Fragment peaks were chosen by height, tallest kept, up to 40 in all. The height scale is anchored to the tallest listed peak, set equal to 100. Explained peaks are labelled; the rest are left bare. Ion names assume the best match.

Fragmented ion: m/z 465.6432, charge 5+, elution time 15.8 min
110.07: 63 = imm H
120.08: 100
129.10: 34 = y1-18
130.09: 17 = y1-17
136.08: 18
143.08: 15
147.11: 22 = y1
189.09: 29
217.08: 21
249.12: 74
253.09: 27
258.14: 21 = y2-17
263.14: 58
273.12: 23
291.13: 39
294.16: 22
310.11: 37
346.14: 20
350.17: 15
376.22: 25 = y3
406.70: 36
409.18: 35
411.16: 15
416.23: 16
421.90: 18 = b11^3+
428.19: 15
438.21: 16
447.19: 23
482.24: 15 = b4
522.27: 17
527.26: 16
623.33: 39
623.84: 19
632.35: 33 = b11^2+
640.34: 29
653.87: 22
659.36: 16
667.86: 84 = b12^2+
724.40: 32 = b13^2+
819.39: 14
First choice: KSEHLSVRPQTALEENETQK (90%)
Modifications: none
Error: +1.2 ppm
Matched intensity: 31%
Backbone bonds with an ion: 6 of 19
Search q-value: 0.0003
Taxon: Homo sapiens
Neutral mass: 2323.180 Da
Stretches of unproven order: K1-H4, L5-T11, E14-E17, T18-Q19

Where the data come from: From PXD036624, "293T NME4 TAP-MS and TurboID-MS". Sample species: Homo sapiens. Conditions of this sample: strain: HEK293T; material: cells; treatment: bait: NME4. Digestion of the proteins employed trypsin. Fragment spectra were generated by HCD and measured on Q Exactive HF.